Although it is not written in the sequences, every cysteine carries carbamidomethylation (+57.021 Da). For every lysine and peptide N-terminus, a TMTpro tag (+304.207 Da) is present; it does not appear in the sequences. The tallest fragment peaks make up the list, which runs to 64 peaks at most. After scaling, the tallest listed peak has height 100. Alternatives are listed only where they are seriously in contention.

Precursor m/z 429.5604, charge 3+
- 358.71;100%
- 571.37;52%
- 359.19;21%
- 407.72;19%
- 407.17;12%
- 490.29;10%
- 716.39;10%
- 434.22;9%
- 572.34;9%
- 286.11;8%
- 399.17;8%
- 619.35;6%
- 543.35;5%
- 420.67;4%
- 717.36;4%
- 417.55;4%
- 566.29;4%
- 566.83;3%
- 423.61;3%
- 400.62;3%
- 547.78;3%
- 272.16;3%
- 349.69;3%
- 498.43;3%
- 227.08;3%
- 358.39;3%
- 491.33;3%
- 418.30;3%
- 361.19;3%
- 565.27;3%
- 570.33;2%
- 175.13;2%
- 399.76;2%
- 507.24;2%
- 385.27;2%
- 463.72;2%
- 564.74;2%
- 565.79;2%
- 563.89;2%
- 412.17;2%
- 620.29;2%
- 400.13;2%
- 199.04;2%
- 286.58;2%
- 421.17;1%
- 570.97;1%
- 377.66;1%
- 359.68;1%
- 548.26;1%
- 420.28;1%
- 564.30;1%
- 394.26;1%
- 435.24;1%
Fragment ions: 175.13 [y1 +R], 361.19 [y3 +SV], 490.29 [y4 +E], 619.35 [y5 +E], 716.39 [y6 +P], 358.71 [y6^2], 434.22 [b1 +E], 571.37 [b2 +H], 399.17 [b4^2 +PE], 543.35 [a2], 435.24 [b1+i], 491.33 [y4+i], 572.34 [b2+i], 620.29 [y5+i], 717.36 [y6+i]
Best match: EHPEESVR
Confidence: 0.99
Modified residues: only the fixed ones | Monoisotopic mass: 1285.6587 Da | Precursor mass error: +0.5 ppm | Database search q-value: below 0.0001 | Protein match: O-methyltransferase, family 2 (KY5_6801, A0A291QJB7) | Species: Streptomyces formicae | Precursor neutral mass: 1285.659 Da

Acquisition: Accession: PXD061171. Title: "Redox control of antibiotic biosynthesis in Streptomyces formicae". Organism of origin: Streptomyces formicae. Proteolytic enzyme: trypsin. Data were collected with CID fragmentation on Orbitrap Eclipse. MS2 resolution: low (0.5 m/z tolerance).